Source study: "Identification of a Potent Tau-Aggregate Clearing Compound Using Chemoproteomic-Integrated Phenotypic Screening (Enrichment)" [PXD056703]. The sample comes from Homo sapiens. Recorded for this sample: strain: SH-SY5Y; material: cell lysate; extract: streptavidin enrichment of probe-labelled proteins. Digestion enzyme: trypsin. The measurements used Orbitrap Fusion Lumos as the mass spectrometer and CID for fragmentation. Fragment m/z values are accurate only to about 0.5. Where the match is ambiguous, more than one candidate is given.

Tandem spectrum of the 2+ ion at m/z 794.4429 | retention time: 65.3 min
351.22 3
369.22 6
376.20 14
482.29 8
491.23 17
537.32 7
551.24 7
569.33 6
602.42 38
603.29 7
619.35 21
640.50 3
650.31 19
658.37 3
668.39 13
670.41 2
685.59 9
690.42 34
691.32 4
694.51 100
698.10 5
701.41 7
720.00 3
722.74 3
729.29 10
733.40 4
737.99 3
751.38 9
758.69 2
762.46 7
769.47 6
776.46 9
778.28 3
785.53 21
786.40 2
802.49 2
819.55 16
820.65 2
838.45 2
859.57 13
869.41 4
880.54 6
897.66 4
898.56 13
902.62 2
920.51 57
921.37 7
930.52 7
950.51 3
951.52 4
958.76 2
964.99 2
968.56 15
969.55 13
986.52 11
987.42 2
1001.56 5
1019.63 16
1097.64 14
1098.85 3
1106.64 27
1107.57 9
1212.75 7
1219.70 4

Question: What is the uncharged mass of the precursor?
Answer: In daltons, 1586.871, from (m/z − 1.00728) × 2.

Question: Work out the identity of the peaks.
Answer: 351.22 -> b4-H2O; 369.22 -> b4; 376.20 -> y1; 482.29 -> b5; 491.23 -> y2; 569.33 -> b6; 602.42 -> y3-NH3; 603.29 -> y3-NH3 isotope; 619.35 -> y3; 650.31 -> b7-H2O; 668.39 -> b7; 685.59 -> y11-H2O^2+; 690.42 -> y4; 691.32 -> y4 isotope; 694.51 -> y11^2+; 737.99 -> y12^2+; 751.38 -> b8-H2O; 769.47 -> b8; 785.53 -> prec-H2O^2+; 802.49 -> y5-NH3; 819.55 -> y5; 820.65 -> y5 isotope; 880.54 -> b9-H2O; 898.56 -> b9; 920.51 -> y6; 921.37 -> y6 isotope; 951.52 -> b10-H2O; 969.55 -> b10; 1001.56 -> y7-H2O; 1019.63 -> y7; 1097.64 -> b11; 1106.64 -> y8; 1107.57 -> y8 isotope; 1212.75 -> b12; 1219.70 -> y9

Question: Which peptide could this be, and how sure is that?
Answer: ISPALSVTEAQDK[TMT6plex]
Assignment confidence: 99%
Other possibilities: none

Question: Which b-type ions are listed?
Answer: b4, b5, b6, b7, b8, b9, b10, b11 and b12.